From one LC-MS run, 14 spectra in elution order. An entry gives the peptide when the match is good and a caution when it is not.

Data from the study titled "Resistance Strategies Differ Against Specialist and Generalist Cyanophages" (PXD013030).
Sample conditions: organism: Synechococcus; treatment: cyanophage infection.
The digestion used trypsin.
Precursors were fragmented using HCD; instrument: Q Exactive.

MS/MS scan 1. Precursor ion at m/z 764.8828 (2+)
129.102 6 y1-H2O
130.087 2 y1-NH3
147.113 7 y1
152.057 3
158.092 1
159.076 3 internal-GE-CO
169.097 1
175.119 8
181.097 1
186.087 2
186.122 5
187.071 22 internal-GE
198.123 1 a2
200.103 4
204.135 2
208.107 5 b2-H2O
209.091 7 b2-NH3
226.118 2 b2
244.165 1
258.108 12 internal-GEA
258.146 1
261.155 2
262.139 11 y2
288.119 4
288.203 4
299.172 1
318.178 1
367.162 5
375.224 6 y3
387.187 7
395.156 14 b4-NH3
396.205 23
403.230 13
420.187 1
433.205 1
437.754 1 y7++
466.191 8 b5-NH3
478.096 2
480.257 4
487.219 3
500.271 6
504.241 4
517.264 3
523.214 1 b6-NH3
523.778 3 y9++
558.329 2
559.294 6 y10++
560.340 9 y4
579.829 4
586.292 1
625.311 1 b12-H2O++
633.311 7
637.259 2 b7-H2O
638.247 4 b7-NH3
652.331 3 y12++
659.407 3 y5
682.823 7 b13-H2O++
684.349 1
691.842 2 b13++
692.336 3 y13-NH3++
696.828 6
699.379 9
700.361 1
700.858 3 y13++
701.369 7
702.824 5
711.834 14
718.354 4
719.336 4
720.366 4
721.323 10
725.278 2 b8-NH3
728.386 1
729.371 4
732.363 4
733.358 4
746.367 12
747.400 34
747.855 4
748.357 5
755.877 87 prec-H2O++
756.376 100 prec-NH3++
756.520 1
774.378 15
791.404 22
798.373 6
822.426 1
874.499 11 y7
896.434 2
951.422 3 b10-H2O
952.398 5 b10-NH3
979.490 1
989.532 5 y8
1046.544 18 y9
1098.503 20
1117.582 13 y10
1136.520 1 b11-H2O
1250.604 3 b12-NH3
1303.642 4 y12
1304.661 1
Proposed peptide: QPGEAGDSQVK[Carbamidomethyl]IDK
Estimated probability: 90%
Formula: C63H105N19O25
Share of listed intensity explained: 55%

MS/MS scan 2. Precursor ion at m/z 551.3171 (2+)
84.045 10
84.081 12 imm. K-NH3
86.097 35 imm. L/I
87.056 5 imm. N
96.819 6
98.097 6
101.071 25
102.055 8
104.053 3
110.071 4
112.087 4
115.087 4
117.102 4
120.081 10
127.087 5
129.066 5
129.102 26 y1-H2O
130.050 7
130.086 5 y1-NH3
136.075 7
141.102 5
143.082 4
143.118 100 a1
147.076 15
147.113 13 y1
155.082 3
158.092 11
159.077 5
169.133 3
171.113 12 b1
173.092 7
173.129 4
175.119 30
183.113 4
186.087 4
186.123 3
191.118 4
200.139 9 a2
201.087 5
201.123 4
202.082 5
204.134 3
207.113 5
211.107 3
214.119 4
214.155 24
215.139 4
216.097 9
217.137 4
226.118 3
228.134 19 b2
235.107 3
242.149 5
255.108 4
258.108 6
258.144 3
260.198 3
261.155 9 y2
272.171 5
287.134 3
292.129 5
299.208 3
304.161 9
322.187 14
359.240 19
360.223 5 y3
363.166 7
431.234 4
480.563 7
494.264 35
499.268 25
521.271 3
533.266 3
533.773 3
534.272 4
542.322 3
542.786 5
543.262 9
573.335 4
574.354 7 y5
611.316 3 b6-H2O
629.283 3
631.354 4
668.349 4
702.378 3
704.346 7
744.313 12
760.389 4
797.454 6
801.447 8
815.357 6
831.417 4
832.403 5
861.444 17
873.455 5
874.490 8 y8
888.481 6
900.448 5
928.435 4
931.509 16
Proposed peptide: [Carbamidomethyl]-IGSNVTIVNK
Estimated probability: 70%

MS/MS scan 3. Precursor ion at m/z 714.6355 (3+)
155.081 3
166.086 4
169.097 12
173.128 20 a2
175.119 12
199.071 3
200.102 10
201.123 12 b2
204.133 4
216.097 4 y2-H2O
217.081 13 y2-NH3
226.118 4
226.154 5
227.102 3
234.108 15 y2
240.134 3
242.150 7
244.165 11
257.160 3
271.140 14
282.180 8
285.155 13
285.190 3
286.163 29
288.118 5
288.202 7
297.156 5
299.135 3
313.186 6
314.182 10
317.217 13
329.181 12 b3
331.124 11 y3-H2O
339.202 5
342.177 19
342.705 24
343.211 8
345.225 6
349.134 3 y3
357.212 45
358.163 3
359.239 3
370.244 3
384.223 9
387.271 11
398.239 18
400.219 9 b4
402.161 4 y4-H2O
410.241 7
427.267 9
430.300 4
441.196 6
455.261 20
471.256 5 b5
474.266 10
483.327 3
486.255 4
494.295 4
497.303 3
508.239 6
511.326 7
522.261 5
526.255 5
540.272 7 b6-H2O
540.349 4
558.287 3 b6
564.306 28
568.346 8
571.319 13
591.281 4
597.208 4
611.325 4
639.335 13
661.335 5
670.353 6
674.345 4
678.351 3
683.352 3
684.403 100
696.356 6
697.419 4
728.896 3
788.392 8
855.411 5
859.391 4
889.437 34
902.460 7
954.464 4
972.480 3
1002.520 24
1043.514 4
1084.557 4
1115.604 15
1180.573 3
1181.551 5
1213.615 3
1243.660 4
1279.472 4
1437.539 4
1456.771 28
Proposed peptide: SLQAASASAC[Carbamidomethyl]DKADDETADTN isolated at M+1
Estimated probability: 90%
Formula: C82H133N25O40S
Share of listed intensity explained: 12%

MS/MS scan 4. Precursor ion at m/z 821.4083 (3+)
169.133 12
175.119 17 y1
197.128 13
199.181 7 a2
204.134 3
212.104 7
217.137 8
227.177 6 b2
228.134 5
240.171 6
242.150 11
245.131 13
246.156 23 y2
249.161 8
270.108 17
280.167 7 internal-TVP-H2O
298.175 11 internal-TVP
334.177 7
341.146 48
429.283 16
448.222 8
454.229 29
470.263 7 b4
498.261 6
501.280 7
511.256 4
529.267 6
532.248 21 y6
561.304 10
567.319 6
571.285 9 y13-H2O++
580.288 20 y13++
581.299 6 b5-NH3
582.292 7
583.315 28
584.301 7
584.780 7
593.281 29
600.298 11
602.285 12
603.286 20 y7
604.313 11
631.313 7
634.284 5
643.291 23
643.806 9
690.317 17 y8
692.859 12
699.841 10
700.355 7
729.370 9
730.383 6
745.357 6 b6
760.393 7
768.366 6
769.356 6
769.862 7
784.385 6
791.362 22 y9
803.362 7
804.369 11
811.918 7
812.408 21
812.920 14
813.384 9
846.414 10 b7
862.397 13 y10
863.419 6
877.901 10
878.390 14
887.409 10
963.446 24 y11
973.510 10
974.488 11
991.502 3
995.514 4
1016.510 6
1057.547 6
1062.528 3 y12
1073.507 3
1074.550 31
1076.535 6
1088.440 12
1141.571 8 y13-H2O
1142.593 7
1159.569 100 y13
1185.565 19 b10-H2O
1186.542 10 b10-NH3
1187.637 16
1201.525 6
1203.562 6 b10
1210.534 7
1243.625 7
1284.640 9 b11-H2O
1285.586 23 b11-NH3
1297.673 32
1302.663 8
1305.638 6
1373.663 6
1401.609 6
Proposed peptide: ILDQQM[Oxidation]TQQTVPVTATSAGGGDAR isolated at M+1
Estimated probability: 99%
Formula: C100H169N31O39S
Share of listed intensity explained: 35%

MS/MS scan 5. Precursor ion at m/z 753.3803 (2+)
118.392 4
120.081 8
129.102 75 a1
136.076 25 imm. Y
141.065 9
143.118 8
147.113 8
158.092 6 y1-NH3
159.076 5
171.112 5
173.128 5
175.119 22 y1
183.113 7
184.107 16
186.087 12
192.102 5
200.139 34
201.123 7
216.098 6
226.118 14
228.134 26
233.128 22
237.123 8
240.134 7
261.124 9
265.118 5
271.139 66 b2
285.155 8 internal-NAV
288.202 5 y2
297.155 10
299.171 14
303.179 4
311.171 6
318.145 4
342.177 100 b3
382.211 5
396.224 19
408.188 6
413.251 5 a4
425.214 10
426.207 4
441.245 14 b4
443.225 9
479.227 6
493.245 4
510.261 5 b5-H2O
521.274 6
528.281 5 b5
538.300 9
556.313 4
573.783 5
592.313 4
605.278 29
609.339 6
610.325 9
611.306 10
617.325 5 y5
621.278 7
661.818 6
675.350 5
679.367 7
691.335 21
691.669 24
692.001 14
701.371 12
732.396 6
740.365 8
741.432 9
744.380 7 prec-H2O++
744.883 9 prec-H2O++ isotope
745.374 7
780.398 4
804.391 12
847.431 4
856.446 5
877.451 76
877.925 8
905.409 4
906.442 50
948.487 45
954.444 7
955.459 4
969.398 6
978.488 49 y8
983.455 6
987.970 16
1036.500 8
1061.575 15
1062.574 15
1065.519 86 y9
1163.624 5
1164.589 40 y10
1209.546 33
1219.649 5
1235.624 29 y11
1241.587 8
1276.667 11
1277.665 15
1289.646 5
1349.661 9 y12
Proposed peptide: [Carbamidomethyl]-VNAVSPTYAEEIR
Estimated probability: 85%
Formula: C65H104N18O23
Share of listed intensity explained: 39%

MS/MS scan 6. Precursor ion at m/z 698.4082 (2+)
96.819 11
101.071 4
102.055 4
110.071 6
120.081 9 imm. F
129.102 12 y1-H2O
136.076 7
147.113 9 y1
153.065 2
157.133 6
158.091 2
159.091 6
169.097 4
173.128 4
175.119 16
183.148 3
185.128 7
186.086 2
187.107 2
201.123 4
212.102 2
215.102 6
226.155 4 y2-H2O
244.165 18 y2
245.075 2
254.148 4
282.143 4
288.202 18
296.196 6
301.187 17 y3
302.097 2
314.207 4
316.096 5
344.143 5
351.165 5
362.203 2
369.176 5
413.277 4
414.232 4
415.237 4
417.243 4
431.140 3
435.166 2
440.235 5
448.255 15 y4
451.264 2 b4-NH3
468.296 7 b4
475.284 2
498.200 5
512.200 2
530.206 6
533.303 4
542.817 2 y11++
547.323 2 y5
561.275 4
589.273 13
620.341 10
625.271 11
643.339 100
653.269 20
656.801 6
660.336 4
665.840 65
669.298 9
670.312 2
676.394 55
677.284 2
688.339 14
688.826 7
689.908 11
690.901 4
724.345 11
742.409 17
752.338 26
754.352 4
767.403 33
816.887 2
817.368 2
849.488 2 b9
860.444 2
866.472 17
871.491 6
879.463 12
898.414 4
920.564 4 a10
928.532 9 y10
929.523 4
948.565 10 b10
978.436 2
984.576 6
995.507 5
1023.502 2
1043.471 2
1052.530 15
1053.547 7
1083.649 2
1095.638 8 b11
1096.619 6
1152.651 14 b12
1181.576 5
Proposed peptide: TPLRPGGGIVFGPK
Estimated probability: 99%
Formula: C65H106N18O16
Share of listed intensity explained: 16%

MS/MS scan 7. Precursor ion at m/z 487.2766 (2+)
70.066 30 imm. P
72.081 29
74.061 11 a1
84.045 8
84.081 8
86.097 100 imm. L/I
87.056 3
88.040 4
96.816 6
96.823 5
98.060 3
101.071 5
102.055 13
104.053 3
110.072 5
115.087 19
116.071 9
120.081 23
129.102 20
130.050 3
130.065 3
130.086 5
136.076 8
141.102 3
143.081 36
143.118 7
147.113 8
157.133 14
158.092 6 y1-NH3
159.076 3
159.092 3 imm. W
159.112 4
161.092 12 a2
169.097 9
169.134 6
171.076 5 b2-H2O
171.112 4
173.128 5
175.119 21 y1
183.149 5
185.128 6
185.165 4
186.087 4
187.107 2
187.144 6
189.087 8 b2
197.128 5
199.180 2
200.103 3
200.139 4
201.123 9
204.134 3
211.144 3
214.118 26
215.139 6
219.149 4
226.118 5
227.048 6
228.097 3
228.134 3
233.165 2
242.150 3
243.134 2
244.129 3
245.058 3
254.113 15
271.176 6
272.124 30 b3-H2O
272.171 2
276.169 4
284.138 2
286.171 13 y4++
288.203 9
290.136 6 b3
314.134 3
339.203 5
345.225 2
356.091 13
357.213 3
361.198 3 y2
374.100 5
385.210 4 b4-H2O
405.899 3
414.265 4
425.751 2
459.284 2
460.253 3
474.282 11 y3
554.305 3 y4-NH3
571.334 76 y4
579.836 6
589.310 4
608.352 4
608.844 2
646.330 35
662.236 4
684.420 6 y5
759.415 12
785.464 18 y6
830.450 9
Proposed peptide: TSTIPIWR
Estimated probability: 99%
Formula: C45H72N12O12
Share of listed intensity explained: 39%
Cleavage: one end was not made by the enzyme

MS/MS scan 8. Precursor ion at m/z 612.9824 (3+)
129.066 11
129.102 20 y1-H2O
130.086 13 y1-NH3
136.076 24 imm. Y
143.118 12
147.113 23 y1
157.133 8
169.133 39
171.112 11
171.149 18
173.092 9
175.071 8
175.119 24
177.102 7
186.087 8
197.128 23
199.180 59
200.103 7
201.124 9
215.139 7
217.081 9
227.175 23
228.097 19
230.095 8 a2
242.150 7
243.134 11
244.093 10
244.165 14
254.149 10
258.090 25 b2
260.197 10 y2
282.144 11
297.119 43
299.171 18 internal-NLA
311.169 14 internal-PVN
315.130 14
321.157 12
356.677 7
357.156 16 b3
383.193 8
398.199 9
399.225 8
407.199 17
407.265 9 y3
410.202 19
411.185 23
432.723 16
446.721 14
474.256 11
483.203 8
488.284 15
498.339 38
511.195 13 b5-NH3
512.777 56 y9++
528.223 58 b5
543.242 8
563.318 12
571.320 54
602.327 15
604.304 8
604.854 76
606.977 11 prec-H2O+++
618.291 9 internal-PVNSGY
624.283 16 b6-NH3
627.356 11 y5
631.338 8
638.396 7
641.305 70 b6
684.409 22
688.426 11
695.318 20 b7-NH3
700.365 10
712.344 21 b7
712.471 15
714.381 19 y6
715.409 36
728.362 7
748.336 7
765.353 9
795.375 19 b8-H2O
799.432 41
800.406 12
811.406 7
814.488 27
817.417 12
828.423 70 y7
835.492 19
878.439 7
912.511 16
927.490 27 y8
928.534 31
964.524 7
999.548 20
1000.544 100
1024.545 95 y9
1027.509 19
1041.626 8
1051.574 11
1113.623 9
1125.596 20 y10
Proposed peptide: PC[Carbamidomethyl]VGNLATPVNSGYFIK
Estimated probability: 99%
Formula: C83H129N21O24S
Share of listed intensity explained: 36%
Cleavage: one end was not made by the enzyme

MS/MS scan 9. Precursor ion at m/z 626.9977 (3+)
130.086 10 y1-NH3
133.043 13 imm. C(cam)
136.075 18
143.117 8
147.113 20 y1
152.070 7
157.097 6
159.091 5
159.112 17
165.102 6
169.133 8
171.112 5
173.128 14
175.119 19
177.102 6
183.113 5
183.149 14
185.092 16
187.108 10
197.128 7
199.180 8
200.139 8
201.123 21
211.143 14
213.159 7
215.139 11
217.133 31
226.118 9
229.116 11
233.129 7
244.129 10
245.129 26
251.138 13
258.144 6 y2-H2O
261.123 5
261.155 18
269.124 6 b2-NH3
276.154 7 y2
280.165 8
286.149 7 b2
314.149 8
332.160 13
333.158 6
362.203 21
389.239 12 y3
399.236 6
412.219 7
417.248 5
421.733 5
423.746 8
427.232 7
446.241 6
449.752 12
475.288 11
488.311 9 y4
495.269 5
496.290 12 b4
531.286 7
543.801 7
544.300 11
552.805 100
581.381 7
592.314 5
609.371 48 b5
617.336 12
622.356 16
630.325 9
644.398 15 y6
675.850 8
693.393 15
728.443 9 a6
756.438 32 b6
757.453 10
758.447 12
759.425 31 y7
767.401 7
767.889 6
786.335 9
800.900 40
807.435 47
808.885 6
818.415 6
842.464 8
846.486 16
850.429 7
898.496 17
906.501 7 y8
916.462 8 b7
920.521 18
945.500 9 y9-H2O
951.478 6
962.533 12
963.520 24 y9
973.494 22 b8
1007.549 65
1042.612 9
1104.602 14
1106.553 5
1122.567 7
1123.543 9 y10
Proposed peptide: ERPLLFC[Carbamidomethyl]GFN[Deamidated]GVVLEK
Estimated probability: 98%
Formula: C86H135N21O24S
Share of listed intensity explained: 24%

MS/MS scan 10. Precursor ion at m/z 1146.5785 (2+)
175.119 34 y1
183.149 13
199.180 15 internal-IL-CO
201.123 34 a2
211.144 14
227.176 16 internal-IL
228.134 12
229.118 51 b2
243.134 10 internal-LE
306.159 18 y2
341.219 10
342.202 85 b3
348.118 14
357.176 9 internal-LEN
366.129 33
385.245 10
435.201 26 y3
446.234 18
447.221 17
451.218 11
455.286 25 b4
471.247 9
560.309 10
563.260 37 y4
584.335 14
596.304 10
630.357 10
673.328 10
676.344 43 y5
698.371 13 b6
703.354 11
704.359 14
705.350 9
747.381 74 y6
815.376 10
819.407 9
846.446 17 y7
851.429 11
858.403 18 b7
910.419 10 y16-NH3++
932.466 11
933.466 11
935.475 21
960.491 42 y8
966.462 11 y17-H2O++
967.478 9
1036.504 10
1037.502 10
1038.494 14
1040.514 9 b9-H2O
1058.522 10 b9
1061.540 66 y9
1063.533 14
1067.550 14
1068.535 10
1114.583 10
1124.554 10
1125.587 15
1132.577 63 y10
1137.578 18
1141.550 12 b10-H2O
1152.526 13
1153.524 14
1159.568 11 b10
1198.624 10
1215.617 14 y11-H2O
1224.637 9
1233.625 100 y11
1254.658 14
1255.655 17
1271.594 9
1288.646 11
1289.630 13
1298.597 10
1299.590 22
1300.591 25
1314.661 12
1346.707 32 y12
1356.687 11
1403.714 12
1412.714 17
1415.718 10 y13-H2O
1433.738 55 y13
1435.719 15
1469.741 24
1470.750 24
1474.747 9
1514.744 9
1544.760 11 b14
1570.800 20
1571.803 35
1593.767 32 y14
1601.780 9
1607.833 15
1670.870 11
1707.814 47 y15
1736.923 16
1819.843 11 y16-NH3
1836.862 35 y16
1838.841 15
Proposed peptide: DILLENC[Carbamidomethyl]SLTATNVALQEMR isolated at M+1
Estimated probability: 99%
Formula: C95H163N27O34S2
Share of listed intensity explained: 56%

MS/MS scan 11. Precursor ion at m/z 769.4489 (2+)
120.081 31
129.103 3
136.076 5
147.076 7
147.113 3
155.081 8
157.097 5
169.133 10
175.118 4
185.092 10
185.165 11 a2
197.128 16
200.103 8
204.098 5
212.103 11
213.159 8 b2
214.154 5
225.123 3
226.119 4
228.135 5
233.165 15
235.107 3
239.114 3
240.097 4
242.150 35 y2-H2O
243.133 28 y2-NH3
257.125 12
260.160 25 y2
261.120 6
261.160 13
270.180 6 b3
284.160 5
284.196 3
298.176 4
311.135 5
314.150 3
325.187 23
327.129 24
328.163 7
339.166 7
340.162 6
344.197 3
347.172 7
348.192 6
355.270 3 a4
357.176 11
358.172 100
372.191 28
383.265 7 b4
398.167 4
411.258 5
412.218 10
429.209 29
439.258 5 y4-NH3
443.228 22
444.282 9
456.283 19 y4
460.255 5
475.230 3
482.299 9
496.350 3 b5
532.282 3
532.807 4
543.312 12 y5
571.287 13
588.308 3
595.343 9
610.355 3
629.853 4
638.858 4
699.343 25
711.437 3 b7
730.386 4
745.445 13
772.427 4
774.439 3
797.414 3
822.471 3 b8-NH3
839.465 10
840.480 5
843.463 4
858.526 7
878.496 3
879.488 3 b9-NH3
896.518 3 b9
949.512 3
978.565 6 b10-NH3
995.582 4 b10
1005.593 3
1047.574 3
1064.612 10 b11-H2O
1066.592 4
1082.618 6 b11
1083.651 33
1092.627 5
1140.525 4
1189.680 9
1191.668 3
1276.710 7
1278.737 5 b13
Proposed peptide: VIGLLNTQGVSPVQL
Estimated probability: 99%
Formula: C69H120N18O21
Share of listed intensity explained: 22%
Cleavage: one end was not made by the enzyme

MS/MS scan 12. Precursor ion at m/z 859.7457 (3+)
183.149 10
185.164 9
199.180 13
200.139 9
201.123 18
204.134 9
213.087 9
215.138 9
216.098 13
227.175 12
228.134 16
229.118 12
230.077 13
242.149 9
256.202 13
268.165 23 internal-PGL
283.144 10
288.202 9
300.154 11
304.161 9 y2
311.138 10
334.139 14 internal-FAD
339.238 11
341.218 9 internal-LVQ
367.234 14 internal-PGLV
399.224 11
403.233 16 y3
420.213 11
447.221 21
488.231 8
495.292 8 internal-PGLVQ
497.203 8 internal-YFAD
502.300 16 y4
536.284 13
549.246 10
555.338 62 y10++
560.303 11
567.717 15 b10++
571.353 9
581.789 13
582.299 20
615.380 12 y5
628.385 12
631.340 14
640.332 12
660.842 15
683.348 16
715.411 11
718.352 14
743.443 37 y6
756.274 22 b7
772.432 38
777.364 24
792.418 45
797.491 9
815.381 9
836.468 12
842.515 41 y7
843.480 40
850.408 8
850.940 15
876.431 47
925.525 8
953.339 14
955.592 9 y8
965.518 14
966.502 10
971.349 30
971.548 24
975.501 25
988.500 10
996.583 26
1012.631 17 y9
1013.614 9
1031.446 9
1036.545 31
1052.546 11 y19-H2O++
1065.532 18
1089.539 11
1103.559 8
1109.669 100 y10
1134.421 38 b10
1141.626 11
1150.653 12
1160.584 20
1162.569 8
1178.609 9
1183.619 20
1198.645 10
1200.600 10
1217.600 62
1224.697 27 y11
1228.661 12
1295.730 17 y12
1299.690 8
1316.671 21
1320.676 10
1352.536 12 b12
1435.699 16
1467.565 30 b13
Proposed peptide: SDDHSDVSQYFADPGLVQLVVER isolated at M+1
Estimated probability: 99%
Formula: C112H170N30O40
Share of listed intensity explained: 33%

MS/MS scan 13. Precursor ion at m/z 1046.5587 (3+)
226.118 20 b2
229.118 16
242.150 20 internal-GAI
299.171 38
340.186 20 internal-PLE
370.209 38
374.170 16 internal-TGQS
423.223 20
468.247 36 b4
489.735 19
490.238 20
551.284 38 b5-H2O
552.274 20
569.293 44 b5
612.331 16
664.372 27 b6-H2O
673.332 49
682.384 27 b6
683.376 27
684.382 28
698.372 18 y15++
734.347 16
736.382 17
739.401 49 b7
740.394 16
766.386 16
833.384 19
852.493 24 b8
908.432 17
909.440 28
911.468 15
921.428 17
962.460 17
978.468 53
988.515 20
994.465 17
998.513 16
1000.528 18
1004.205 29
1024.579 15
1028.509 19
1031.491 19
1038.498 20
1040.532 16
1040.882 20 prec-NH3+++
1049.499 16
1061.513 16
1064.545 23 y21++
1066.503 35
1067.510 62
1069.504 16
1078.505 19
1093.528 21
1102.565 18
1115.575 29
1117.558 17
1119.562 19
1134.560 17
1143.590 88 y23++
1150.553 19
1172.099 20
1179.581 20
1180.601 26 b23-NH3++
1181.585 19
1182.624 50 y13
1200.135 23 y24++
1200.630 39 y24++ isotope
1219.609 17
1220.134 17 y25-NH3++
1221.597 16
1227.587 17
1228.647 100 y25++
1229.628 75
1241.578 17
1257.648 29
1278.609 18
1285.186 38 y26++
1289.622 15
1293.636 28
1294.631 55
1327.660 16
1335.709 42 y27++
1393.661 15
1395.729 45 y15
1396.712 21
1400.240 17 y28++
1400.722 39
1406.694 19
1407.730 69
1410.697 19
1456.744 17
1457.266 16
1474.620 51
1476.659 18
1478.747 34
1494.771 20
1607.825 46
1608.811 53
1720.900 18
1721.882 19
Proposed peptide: [Carbamidomethyl]-APLETLGLGTEYDILVNVHGGGLTGQSGAIK
Estimated probability: 40%

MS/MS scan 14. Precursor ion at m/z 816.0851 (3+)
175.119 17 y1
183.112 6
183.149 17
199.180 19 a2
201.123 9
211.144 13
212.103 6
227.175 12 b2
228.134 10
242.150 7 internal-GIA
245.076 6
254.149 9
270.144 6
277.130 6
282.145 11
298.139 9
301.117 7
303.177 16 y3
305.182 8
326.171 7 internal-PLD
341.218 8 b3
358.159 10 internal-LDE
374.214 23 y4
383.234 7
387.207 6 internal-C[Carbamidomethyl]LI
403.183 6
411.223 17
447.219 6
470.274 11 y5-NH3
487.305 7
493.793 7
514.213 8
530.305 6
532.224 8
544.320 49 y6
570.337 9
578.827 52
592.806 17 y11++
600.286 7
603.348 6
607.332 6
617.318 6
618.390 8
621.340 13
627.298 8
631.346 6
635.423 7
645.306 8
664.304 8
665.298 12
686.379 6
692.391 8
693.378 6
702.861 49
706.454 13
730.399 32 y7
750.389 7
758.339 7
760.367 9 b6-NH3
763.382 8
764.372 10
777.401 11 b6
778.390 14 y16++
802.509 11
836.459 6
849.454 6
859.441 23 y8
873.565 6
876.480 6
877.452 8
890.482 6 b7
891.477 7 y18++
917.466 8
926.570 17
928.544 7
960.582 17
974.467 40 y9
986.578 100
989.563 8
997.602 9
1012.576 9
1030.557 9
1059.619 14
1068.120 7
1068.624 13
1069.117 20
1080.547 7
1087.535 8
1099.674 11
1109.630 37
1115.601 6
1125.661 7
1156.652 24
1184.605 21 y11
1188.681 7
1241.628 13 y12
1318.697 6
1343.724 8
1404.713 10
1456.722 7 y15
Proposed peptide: LINYC[Carbamidomethyl]LIVGGTGPLDEWGIAGAR isolated at M+1
Estimated probability: 45%
Runners-up: LIN[Deamidated]YC[Carbamidomethyl]LIVGGTGPLDEWGIAGAR 30%
The 1 Da shift has two readings: isotope or deamidation.